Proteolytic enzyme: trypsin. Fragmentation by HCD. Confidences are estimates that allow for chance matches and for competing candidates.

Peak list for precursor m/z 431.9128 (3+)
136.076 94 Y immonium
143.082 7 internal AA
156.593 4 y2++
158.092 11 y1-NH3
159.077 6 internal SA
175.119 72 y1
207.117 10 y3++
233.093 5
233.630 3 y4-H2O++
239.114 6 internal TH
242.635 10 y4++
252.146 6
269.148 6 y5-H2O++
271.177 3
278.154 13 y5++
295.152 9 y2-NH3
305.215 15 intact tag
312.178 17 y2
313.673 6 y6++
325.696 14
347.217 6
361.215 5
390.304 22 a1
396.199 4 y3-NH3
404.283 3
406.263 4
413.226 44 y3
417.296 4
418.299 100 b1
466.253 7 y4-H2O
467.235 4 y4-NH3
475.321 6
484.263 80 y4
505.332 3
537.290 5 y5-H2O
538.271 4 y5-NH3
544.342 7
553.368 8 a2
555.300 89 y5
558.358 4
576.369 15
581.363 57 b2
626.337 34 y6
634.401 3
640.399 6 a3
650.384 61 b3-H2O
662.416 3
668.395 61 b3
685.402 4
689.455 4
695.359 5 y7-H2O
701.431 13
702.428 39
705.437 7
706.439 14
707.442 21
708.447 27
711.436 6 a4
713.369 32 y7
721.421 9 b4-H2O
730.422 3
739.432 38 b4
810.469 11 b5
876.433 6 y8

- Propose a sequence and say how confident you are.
  [+304.2071]-LYSAAATHR - 99%

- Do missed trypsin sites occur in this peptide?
  Count: 0.